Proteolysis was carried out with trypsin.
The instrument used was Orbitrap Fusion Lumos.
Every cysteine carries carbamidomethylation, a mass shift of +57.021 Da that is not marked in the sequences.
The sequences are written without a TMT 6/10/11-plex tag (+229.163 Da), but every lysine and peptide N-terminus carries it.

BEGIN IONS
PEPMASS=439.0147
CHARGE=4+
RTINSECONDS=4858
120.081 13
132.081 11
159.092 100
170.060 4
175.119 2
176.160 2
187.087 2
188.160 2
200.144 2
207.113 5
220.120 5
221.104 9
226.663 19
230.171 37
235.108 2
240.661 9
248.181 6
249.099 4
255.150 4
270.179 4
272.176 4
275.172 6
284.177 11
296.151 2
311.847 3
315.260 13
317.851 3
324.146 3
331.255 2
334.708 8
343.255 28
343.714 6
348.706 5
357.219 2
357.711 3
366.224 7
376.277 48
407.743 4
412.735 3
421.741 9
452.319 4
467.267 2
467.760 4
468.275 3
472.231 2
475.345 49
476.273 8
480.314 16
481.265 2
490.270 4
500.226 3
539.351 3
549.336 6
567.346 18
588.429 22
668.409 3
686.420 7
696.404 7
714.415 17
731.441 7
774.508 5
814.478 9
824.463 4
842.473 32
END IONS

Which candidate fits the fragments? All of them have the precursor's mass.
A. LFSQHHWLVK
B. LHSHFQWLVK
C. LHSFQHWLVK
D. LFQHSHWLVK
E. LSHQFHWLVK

Choice C, LHSFQHWLVK. Matched b and y ions stand at 8 for A, 10 for B, 14 for C, 8 for D and 10 for E.

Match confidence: very strong
Fragment assignments: 159.092 imm W | 475.345 y2 | 376.277 y1 | 230.171 cleaved tag | 842.473 b5 | 343.255 b1 | 588.429 y3 | 567.346 b3 | 714.415 b4 | 480.314 b2 | 315.260 a1 | 120.081 imm F | 284.177 b3++ | 240.661 b2++ | 421.741 b5++ | 814.478 a5 | 696.404 b4-H2O | 686.420 a4 | 549.336 b3-H2O | 275.172 b3-H2O++ | 774.508 y4 | 207.113 int SF-CO | 348.706 b4-H2O++ | 824.463 b5-H2O | 452.319 a2 | 490.270 b6++ | 539.351 a3 | 324.146 int HW | 500.226 int HSFQ | 412.735 b5-H2O++ | 357.711 b4++ | 296.151 int HW-CO | 481.265 b6-H2O++ | 235.108 int SF